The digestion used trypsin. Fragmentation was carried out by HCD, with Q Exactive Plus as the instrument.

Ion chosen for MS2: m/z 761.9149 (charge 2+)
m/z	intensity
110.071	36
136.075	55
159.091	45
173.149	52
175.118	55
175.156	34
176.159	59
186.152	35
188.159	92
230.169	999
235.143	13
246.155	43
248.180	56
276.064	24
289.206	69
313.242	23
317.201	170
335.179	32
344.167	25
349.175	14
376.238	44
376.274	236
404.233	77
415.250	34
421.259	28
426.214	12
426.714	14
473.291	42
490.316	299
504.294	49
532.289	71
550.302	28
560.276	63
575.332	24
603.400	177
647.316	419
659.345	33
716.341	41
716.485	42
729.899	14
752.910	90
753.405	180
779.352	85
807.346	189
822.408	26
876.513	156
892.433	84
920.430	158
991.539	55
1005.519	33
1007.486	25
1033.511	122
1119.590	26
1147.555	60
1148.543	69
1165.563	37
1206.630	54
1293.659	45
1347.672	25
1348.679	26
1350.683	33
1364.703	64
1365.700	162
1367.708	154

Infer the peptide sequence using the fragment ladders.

The precursor ion (m/z 761.9149, charge 2+) has a neutral mass of 1521.815 Da.

y ions: C-terminus first, starting mass water plus a proton (19.018):
y1 376.274: +357.256 = K(+229.16)
y2 490.316: +114.042 = N
y3 603.400: +113.084 = L/I
y4 716.485: +113.085 = L/I
y5 876.513: +160.028 = C(+57.02)
y6 991.539: +115.026 = D
y7 1119.590: +128.051 = Q
y8 1206.630: +87.040 = S
What remains between the final y ion and the whole peptide (MH+)? 316.19 = S with the terminal +229.16

b series, reading in from the N-terminus, initial value a proton (1.007):
b1 317.201: +316.194 = S with the terminal +229.16
b2 404.233: +87.032 = S
b3 532.289: +128.056 = Q
b4 647.316: +115.027 = D
b5 807.346: +160.030 = C(+57.02)
b6 920.430: +113.084 = L/I
b7 1033.511: +113.081 = L/I
b8 1147.555: +114.044 = N
Interval from the last b ion to the full peptide (MH+ less H2O): 357.26 = K(+229.16)

It matches [TMT6plex]-SSQDC[Carbamidomethyl]IINK[TMT6plex], which is 1521.823 Da by calculation. Telling L from I takes more than these masses.

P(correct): 99%
Matched peaks:
mz,ion
230.169,cleaved tag
647.316,b4
490.316,y2
376.274,y1
807.346,b5
753.405,parent-NH3^2
603.400,y3
317.201,b1
920.430,b6
876.513,y5
1033.511,b7
752.910,parent-H2O^2
779.352,a5
892.433,a6
404.233,b2
532.289,b3
289.206,a1
1147.555,b8
991.539,y6
1206.630,y8
504.294,a3
376.238,a2
473.291,y2-NH3
716.485,y4
1005.519,a7
1119.590,y7
276.064,internal-DC[Carbamidomethyl]